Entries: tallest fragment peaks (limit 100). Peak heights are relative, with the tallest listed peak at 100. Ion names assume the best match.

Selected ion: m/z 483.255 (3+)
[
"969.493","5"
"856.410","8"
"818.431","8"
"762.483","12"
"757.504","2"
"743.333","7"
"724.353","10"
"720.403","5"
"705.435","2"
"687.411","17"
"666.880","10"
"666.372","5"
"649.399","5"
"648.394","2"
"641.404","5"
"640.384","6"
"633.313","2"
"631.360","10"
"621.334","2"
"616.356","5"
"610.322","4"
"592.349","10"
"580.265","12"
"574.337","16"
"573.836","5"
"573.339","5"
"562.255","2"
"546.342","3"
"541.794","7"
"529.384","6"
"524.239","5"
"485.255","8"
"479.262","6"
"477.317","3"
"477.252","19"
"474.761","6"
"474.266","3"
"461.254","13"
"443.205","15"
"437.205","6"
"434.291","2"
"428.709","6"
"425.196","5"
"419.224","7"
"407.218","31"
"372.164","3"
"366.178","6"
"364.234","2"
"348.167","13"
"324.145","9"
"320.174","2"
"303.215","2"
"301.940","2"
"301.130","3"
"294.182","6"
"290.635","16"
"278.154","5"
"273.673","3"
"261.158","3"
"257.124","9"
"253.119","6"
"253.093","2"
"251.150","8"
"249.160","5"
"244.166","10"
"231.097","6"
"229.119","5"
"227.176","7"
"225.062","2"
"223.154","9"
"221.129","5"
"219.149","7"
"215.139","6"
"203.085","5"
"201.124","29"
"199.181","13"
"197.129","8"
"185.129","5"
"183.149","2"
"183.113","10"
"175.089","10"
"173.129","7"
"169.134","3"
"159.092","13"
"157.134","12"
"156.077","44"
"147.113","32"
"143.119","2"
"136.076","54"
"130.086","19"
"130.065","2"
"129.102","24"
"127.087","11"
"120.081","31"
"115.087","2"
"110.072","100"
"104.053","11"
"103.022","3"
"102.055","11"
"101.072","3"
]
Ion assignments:
  156.077 y(1) +H
  257.124 y(2) +T
  443.205 y(3) +W
  580.265 y(4) +H
  290.635 y(4)++
  743.333 y(5) +Y
  372.164 y(5)++
  856.410 y(6) +L
  428.709 y(6)++
  969.493 y(7) +I
  485.255 y(7)++
  541.794 y(8)++ +L
  610.322 y(9)++ +H
  407.218 y(9)+++
  229.119 b(2) +EV
  366.178 b(3) +H
  479.262 b(4) +L
  592.349 b(5) +I
  705.435 b(6) +L
  425.196 y(3)-H2O
  562.255 y(4)-H2O
  348.167 b(3)-H2O
  461.254 b(4)-H2O
  574.337 b(5)-H2O
  687.411 b(6)-H2O
  102.055 a(1)
  201.124 a(2)
  477.252 p-H2O+++
  199.181 internal LI-CO
  223.154 internal HL-CO
  227.176 internal LI
  251.150 internal HL
  301.130 internal YH
  324.145 internal HW
  364.234 internal HLI
  477.317 internal HLIL
  110.072 imm H
  136.076 imm Y
  159.092 imm W
Sequence: EVHLILYHWTH (99%)
Modifications: none; Calculated mass: 1446.7408 Da; Share of listed intensity explained: 57%; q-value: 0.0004; Source protein: Ganglioside-induced differentiation-associated protein 1 (Gdap1, O88741); Position in protein: 23-33; Organism: Mus musculus

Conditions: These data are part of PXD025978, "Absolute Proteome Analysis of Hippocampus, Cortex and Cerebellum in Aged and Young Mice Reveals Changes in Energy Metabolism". The specimen is from Mus musculus. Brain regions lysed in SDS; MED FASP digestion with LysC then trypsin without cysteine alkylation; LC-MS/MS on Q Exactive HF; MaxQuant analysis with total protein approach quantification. Sample conditions: strain: C57BL/10J; extract: SDS lysate, MED FASP LysC and trypsin digest. The proteins were cleaved with trypsin. MS/MS on Q Exactive HF, fragmentation by HCD.